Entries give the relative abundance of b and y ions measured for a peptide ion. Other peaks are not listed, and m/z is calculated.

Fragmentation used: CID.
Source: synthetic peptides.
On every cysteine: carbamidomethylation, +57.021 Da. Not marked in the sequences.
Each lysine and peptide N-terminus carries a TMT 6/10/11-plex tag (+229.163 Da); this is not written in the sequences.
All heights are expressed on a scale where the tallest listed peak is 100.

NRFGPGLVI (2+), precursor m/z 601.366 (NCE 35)
1) 1070.631	3 b8
2) 971.562	20 b7
3) 858.478	8 b6
4) 704.404	8 b4
5) 702.419	2 y7
6) 647.383	3 b3
7) 555.350	2 y6
8) 535.819	100 b8++
9) 500.314	9 b2
10) 498.329	5 y5
11) 486.285	81 b7++
12) 429.763	22 y8++
13) 401.276	3 y4
14) 352.706	4 b4++
15) 344.213	4 b1
16) 231.170	4 y2

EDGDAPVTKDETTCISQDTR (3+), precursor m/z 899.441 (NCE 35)
1) 1486.779	1 b10
2) 1325.564	3 y11
3) 1261.602	5 b19++
4) 1211.078	100 b18++
5) 1169.555	6 y19++
6) 1153.565	5 b17++
7) 1112.042	25 y18++
8) 1089.536	4 b16++
9) 1083.531	2 y17++
10) 1081.494	7 y9
11) 1046.019	5 b15++
12) 1026.017	65 y16++
13) 1014.494	1 b8
14) 990.499	10 y15++
15) 989.477	7 b14++
16) 980.447	6 y8
17) 913.446	2 b7
18) 909.462	1 b13++
19) 892.438	3 y13++
20) 879.399	7 y7
21) 858.938	9 b12++
22) 841.914	7 y12++
23) 814.378	1 b6
24) 808.414	7 b11++
25) 743.893	23 b10++
26) 719.368	2 y6
27) 717.325	7 b5
28) 686.380	4 b9++
29) 646.288	43 b4
30) 606.284	5 y5
31) 531.261	2 b3
32) 474.240	15 b2
33) 359.213	3 b1
34) 276.167	10 y2

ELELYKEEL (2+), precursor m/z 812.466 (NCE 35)
1) 1265.719	16 y8
2) 1152.635	14 y7
3) 1023.592	22 y6
4) 910.508	20 y5
5) 877.487	10 b5
6) 747.445	100 y4
7) 714.424	16 b4
8) 682.397	50 b7++
9) 617.876	29 b6++
10) 601.339	29 b3
11) 472.297	10 b2
12) 359.213	14 b1

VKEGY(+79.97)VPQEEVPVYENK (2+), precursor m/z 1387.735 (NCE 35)
1) 1993.045	9 b13
2) 1959.930	8 y14
3) 1902.909	1 y13
4) 1796.924	45 b11
5) 1697.855	15 b10
6) 1659.879	6 y12
7) 1568.813	10 b9
8) 1560.811	58 y11
9) 1463.758	1 y10
10) 1439.770	9 b8
11) 1335.699	10 y9
12) 1311.711	3 b7
13) 1223.619	16 y16++
14) 1214.659	52 b6
15) 1206.657	14 y8
16) 1200.100	1 b16++
17) 1143.079	4 b15++
18) 1115.590	18 b5
19) 1078.558	8 b14++
20) 1077.614	21 y7
21) 980.469	4 y14++
22) 978.546	100 y6
23) 898.965	3 b11++
24) 881.493	2 y5
25) 872.561	4 b4
26) 849.431	2 b10++
27) 815.539	18 b3
28) 782.425	18 y4
29) 780.909	1 y11++
30) 686.497	10 b2
31) 619.361	7 y3
32) 603.832	1 y8++
33) 490.319	10 y2

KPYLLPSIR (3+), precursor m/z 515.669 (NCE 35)
1) 1073.712	5 b5
2) 960.628	9 b4
3) 958.572	66 y8
4) 861.519	6 y7
5) 698.456	18 y6
6) 685.944	14 b8++
7) 684.481	1 b2
8) 629.402	51 b7++
9) 587.428	32 b1
10) 585.372	23 y5
11) 537.360	75 b5++
12) 480.818	51 b4++
13) 479.790	21 y8++
14) 472.288	41 y4
15) 431.263	3 y7++
16) 424.276	22 b3++
17) 375.235	3 y3
18) 342.744	3 b2++
19) 294.218	100 b1++
20) 293.190	1 y5++
21) 288.203	2 y2
22) 236.648	1 y4++
23) 188.121	3 y3++
24) 175.119	16 y1

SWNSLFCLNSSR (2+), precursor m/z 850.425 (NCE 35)
1) 1525.731	7 b11
2) 1438.699	2 b10
3) 1383.647	11 y11
4) 1351.667	5 b9
5) 1237.624	6 b8
6) 1197.568	12 y10
7) 1124.540	10 b7
8) 1083.525	10 y9
9) 996.493	8 y8
10) 964.509	16 b6
11) 883.409	11 y7
12) 817.441	100 b5
13) 736.341	13 y6
14) 704.357	13 b4
15) 692.327	3 y11++
16) 617.324	10 b3
17) 599.288	3 y10++
18) 576.310	6 y5
19) 542.266	3 y9++
20) 503.282	4 b2
21) 463.226	6 y4
22) 442.208	4 y7++
23) 349.183	4 y3
24) 317.202	4 b1